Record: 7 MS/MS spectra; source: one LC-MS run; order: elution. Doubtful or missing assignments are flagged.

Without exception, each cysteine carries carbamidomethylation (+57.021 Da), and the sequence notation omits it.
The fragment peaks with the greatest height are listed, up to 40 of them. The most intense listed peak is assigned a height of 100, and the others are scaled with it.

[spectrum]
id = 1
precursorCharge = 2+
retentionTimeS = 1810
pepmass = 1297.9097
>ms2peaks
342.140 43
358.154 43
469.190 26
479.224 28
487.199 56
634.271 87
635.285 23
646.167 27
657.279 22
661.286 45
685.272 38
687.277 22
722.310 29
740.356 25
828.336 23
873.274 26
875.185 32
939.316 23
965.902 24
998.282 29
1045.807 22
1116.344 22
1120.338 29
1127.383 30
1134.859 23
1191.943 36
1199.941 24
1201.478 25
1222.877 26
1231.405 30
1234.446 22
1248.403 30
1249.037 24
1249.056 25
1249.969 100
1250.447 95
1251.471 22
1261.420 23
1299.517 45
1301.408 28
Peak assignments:
873.274 y7
358.154 b3
487.199 b4
634.271 b5
1301.408 y11-H3PO4
1045.807 y17-NH3++
469.190 b4-H2O
1248.403 p-H3PO4++
Peptide matches:
* EVEEFSEDDDEDDS(+79.97)DDS(+79.97)EAEK with an M+1 precursor, 65%
* EVEEFS(+79.97)EDDDEDDSDDS(+79.97)EAEK with an M+1 precursor, 5%
The fragments leave the site open.

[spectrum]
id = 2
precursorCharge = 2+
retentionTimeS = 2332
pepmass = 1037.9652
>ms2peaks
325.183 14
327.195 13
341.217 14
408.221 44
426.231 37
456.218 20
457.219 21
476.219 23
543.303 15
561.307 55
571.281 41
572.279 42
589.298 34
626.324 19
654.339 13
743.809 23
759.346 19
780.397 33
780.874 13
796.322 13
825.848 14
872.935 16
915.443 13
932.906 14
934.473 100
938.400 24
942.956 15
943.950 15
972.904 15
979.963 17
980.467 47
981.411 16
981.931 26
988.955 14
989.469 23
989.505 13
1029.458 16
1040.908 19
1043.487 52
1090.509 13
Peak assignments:
456.218 y5
626.324 y7
780.397 y9
934.473 y11
743.809 y16++
932.906 y19++
981.411 y20++
325.183 b3
426.231 b4
589.298 b5
1090.509 y13-H3PO4
972.904 y20-NH3++
408.221 b4-H2O
571.281 b5-H2O
572.279 b5-NH3
1043.487 b10-H3PO4
1029.458 p-NH3++
Peptide matches:
* LPNTYPNSSS(+79.97)PGPGGLGGSVH, 60%
* LPNTYPNSS(+79.97)SPGPGGLGGSVH, 30%
* LPNTYPNS(+79.97)SSPGPGGLGGSVH, 10%
The fragments leave the site open.

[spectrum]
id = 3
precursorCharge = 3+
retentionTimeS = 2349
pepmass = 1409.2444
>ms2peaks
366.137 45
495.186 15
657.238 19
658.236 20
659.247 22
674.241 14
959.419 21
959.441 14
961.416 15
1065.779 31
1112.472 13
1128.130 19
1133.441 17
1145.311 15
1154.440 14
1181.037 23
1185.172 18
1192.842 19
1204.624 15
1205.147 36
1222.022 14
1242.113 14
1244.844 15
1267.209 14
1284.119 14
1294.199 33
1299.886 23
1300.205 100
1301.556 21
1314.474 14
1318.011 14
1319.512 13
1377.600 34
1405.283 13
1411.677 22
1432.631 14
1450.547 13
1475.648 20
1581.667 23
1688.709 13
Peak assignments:
959.419 y16++
1222.022 y22-NH3++
Peptide matches:
* TEVPGS(+79.97)PAGTEGNCQEATGPSTVDTQNEPLDMKEPDEEK with an M+1 precursor, 30%
* TEVPGSPAGTEGNCQEATGPS(+79.97)TVDTQNEPLDMKEPDEEK with an M+1 precursor, 5%
The fragments leave the site open.

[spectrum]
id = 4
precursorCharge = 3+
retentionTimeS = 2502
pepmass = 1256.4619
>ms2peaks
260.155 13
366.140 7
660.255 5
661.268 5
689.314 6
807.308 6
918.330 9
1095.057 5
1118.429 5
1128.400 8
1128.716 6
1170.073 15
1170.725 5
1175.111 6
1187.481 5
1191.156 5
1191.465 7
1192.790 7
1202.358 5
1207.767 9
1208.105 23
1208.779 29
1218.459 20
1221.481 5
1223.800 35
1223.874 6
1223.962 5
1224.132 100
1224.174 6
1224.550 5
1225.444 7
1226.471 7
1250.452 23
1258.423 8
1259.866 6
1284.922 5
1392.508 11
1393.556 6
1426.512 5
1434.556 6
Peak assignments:
689.314 y7
660.255 b6
918.330 b8
1118.429 b19++
1221.481 b21-H3PO4++
1223.800 p-H3PO4+++
1250.452 p-H2O+++
1224.132 p-H3PO4+++ M+1
Peptide matches:
* TRDDGDEEGLLTHS(+79.97)EEELEHS(+79.97)QDT(+79.97)DADDGALQ, 20%
* TRDDGDEEGLLT(+79.97)HS(+79.97)EEELEHS(+79.97)QDTDADDGALQ, 10%
* TRDDGDEEGLLT(+79.97)HSEEELEHS(+79.97)QDT(+79.97)DADDGALQ, 10%
* TRDDGDEEGLLT(+79.97)HS(+79.97)EEELEHSQDT(+79.97)DADDGALQ, 10%
The fragments leave the site open.

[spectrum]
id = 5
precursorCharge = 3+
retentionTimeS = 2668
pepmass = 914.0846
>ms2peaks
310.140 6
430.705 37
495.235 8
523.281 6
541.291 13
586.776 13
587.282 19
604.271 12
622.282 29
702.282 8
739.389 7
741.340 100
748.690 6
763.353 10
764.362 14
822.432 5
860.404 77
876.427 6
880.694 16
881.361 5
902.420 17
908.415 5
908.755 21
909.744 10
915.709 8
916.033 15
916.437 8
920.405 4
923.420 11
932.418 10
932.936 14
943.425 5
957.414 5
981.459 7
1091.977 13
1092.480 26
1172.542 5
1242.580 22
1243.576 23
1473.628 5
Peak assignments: -
Peptide matches: unknown

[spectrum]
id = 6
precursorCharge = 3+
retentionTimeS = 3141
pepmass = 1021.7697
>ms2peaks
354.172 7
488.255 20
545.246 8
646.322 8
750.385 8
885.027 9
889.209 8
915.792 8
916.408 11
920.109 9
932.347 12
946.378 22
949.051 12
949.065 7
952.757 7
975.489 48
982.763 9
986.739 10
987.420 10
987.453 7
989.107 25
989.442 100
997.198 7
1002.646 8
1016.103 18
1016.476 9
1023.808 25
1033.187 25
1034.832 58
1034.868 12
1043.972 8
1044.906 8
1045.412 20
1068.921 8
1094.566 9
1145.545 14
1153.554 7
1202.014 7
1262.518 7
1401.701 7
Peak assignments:
750.385 y7
975.489 y9
488.255 y9++
646.322 y12++
1068.921 y19++
946.378 y25+++
1044.906 b18++
989.107 p-H3PO4+++
1016.103 p-NH3+++
Peptide matches:
* LLSVHDFDFEGDS(+79.97)DDSTQPQGHSLHLS, 30%
* LLS(+79.97)VHDFDFEGDSDDSTQPQGHSLHLS, 20%
* LLSVHDFDFEGDSDDS(+79.97)TQPQGHSLHLS, 5%
The fragments leave the site open.

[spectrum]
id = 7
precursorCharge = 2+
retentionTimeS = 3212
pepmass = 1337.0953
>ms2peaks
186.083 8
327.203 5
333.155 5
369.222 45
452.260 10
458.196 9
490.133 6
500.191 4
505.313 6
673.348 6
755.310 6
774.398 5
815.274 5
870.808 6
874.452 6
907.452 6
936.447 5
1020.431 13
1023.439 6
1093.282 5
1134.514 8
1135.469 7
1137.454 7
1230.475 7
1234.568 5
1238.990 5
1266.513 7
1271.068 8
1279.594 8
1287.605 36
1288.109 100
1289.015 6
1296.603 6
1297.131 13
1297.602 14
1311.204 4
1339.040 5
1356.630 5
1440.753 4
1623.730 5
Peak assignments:
369.222 y3
458.196 b4
1020.431 b9
1135.469 b10
452.260 y4-H3PO4
1287.605 p-H3PO4++
1288.109 p-H3PO4++ M+1
Peptide matches:
* GREDVSNFDDEFTSEAPILT(+79.97)PPR with an M+1 precursor, 50%
* GREDVSNFDDEFTS(+79.97)EAPILTPPR with an M+1 precursor, 5%
The fragments leave the site open.

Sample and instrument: This one is from Homo sapiens. Enzyme: trypsin. The spectra were recorded on autoflex.